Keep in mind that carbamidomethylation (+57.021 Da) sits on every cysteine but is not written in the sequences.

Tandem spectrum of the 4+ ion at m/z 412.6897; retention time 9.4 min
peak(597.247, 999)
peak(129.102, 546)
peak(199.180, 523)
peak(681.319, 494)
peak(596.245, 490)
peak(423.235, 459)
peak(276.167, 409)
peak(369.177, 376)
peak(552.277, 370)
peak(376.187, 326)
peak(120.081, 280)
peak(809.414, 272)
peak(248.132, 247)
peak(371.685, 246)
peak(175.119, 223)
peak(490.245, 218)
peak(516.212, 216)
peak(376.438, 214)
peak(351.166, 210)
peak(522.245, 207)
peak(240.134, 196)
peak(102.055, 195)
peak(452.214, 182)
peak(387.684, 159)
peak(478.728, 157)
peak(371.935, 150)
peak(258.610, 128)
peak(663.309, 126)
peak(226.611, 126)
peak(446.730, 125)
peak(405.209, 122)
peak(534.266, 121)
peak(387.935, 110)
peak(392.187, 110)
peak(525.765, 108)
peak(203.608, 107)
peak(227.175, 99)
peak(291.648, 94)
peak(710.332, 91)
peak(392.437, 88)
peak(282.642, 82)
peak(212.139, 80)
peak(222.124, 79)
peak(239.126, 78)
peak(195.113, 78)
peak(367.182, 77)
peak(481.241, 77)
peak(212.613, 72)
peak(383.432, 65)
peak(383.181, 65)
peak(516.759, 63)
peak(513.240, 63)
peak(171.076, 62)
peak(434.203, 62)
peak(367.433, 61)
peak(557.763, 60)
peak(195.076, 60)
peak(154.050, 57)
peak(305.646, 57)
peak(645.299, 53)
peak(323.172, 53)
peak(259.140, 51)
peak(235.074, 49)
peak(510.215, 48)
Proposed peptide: EKEM[Oxidation]ASM[Oxidation]KEEFTR (firm, 99%)
PTMs: oxidation on M4 and oxidation on M7; Elemental formula: C67H110N18O26S2; Monoisotopic mass: 1646.7280 Da; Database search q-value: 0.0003; From protein: Myosin-7 (MYH7, P12883); Species: Homo sapiens; Neutral mass: 1646.730 Da; Residues the ladder does not order: E1-M4
Fragment annotation:
- 102.055: a1+
- 120.081: immonium F
- 175.119: y1+
- 203.608: y3-NH3++
- 235.074: internal SM[Oxidation]
- 240.134: b2-H2O+
- 258.610: b4-H2O++
- 259.140: y2-NH3+
- 276.167: y2+
- 369.177: b3-H2O+
- 405.209: y6++
- 423.235: y3+
- 434.203: internal ASM[Oxidation]K
- 446.730: y7-CH4SO++
- 478.728: y7++
- 490.245: y8-CH4SO++
- 513.240: y8-H2O++
- 516.212: b4-H2O+
- 522.245: y8++
- 525.765: y9-CH4SO++
- 534.266: y4-H2O+
- 552.277: y4+
- 557.763: y9++
- 663.309: y5-H2O+
- 681.319: y5+
- 809.414: y6+

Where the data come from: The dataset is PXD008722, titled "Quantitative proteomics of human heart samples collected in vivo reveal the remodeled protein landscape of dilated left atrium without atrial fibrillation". This sample is of Homo sapiens origin. Recorded for this sample: material: right atrium biopsy; clinical group: mitral valve regurgitation; fraction: 6. The digest was prepared with trypsin. The mass spectrometer used was Q Exactive, with HCD as the fragmentation method.